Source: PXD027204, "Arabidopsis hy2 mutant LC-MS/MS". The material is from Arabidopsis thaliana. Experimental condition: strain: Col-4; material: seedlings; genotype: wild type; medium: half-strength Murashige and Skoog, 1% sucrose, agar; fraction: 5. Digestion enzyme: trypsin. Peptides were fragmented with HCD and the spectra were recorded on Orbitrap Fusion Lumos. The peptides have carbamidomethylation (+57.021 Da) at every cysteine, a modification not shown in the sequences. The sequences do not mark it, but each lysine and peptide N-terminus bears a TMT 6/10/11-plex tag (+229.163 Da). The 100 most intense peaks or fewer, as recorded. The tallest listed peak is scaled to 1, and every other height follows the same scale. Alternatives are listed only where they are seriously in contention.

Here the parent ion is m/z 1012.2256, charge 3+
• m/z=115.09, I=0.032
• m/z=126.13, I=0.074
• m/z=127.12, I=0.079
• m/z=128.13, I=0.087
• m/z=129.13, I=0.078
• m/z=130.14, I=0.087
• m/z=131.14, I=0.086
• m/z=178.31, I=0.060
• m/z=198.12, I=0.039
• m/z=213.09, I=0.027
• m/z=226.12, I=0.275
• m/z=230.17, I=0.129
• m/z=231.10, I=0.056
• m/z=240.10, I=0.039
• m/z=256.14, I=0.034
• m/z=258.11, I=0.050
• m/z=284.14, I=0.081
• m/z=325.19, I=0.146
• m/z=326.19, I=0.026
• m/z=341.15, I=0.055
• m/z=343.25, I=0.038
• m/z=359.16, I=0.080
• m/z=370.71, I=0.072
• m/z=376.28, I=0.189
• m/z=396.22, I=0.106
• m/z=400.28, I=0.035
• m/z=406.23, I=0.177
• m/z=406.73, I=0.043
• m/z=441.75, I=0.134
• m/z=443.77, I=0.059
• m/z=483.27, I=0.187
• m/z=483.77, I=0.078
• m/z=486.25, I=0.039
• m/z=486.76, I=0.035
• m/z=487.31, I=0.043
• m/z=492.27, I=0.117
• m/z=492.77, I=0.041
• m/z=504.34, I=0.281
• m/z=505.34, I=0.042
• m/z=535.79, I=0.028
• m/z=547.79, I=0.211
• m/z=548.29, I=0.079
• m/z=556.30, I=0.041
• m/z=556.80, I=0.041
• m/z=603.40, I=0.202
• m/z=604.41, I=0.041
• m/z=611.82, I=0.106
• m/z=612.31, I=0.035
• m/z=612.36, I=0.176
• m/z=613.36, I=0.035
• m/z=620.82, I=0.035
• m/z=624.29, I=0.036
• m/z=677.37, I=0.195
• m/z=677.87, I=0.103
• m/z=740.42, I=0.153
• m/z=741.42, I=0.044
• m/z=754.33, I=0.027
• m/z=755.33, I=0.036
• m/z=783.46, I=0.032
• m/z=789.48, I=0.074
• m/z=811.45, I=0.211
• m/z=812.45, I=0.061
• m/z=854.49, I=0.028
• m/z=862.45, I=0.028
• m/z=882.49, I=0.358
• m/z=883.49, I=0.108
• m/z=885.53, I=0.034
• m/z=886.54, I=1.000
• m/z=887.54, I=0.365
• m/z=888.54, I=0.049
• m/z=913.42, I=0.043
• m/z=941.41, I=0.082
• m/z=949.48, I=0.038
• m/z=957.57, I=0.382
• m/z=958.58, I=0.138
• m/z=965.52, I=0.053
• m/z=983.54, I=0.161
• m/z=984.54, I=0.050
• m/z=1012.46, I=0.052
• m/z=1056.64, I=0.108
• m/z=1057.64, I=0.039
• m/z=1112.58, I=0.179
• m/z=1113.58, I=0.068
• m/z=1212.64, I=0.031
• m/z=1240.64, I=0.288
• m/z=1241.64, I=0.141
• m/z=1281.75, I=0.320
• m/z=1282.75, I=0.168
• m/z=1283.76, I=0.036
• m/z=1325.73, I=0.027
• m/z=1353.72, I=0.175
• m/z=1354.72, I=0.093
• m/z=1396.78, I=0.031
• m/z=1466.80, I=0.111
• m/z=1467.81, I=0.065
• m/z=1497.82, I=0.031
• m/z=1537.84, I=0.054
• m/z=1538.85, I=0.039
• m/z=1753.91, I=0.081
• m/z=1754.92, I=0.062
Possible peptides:
- LGPDQAATEQLLATDPQVAPWVQK (99%)
Mods: only the fixed ones
Molecular formula: C131[13C]8H222N32[15N]2O41
Bond coverage: 21 of 23
Observed mass: 3033.655 Da
Peptide ends: one end was not made by the enzyme
Stretches of unproven order: P3-D4, P16-Q17
Ion assignments:
886.54 y5
957.57 y6
887.54 y5 13C
882.49 b7
1281.75 y9
1240.64 b10
504.34 y2
226.12 int(PQ)
811.45 b6
603.40 y3
376.28 y1
1112.58 b9
612.36 b4
1353.72 b11
1282.75 y9 13C
983.54 b8
740.42 b5
325.19 int(PQV)
1241.64 b10 13C
958.58 y6 13C
230.17 cleaved tag
1466.80 b12
883.49 b7 13C
1056.64 y7
396.22 int(PQVA)
1354.72 b11 13C
130.14 tag reporter
128.13 tag reporter
131.14 tag reporter
1753.91 b15
284.14 int(PW)
359.16 int(TEQ)
127.12 tag reporter
129.13 tag reporter
126.13 tag reporter
789.48 y4
1113.58 b9 13C
1467.81 b12 13C
1754.92 b15 13C
812.45 b6 13C
443.77 y5^2
231.10 int(TE)
341.15 int(PDQ)
1537.84 b13
965.52 b8-18
258.11 int(EQ)
984.54 b8 13C
888.54 y5 13C2
741.42 b5 13C
487.31 y2-17
505.34 y2 13C
604.41 y3 13C
198.12 int(PQ-28)
240.10 int(EQ-18)
1057.64 y7 13C
1538.85 b13 13C
343.25 b1
1283.76 y9 13C2
400.28 b2
613.36 b4 13C
256.14 int(PW-28)
783.46 a6
1497.82 y11
1212.64 a10
1396.78 y10
854.49 a7
1325.73 a11
213.09 int(PD)
326.19 int(PQV) 13C